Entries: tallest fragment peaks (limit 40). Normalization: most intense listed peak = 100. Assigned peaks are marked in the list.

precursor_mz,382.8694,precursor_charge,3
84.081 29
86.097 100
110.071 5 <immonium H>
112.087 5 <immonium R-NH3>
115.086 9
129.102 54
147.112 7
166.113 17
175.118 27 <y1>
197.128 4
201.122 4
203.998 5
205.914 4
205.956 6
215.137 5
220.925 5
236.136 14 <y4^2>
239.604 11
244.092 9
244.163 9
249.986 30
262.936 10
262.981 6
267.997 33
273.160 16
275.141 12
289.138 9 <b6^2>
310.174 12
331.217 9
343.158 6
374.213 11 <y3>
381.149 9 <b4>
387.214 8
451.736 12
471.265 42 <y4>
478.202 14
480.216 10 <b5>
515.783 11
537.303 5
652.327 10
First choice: GDHAVPVPAQR, probability 99%
Elemental formula: C49H79N17O15
Calculated monoisotopic mass: 1145.5942 Da
Matched intensity: 22%
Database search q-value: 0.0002
Source protein: Putative peptidase (tldD, A0A0K2GAC9)
Protein's organism: Nitrospira moscoviensis
Neutral mass: 1145.586 Da
Order taken from the database: G1-A4, A9-Q10

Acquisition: Sample origin: Nitrospira moscoviensis. Recorded for this sample: run type: fraction series; strain: M-1; genome: NZ_CP011801.1; material: cells; medium: NOB mineral salts medium with nitrite; setting: membrane bioreactor, steady state; extract: soluble protein fraction, high pH reversed-phase fractionated; fraction: high pH fraction 2. Proteins were digested with trypsin. Which instrument? Q Exactive.